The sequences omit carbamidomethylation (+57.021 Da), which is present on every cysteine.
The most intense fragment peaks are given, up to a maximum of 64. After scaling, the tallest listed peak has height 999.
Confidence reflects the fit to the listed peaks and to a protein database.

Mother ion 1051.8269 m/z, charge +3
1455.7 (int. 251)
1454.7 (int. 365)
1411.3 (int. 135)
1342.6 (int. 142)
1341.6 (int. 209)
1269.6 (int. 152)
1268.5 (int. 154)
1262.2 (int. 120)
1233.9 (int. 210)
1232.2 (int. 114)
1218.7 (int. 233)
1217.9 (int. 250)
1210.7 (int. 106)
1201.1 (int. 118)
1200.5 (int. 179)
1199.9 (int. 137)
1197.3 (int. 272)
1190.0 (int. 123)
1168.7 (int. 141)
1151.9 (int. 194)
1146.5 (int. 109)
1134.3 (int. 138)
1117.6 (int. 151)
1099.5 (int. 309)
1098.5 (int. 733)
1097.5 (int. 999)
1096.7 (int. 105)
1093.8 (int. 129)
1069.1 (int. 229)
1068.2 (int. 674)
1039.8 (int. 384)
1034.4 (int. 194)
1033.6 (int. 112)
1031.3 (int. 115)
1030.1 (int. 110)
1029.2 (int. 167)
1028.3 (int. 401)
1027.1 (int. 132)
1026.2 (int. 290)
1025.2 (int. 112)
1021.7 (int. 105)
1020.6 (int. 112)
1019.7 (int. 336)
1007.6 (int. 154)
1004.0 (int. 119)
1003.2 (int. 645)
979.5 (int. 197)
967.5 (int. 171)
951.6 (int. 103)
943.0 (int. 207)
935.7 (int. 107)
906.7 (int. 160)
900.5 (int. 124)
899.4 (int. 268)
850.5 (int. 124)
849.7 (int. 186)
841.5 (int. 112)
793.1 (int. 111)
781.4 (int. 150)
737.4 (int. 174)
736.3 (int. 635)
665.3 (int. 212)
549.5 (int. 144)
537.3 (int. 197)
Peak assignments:
537.3  y5
665.3  y6 +Q
736.3  y7 +A
899.4  y8 +Y
1097.5  y10 +PT
549.5  y10++
1269.6  y12 +GN[Deamidated]
781.4  b8
967.5  b9 +W
1341.6  b12 +MGW
1454.7  b13 +I
943.0  b17++
1411.3  b26++
1200.5  b22-H2O++
737.4  y7 isotope
900.5  y8 isotope
1342.6  b12 isotope
1455.7  b13 isotope
Leading candidate: QAPGQGLEWMGWINTNTGN[Deamidated]PTYAQGFTGR, 0.35; or QAPGQGLEWMGWINTNTGNPTYAQGFTGR selected as M+1, 0.30; or QAPGQGLEWMGWINTN[Deamidated]TGNPTYAQGFTGR, 0.10; or QAPGQGLEWMGWIN[Deamidated]TNTGNPTYAQGFTGR, 0.05
Protein match: Immunoglobulin heavy variable 7-4-1 (IGHV7-4-1, A0A0J9YVY3); Position in protein: 58-86; Protein's organism: Homo sapiens; Measured neutral mass: 3152.459 Da

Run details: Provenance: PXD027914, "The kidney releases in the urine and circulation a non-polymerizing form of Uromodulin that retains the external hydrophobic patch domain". The material is from Homo sapiens. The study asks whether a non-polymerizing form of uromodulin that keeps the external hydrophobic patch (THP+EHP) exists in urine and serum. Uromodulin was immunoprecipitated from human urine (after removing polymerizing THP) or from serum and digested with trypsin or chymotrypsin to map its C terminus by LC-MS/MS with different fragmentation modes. Digestion enzyme: trypsin. Dissociation method: CID. MS2 resolution: low (0.5 m/z tolerance).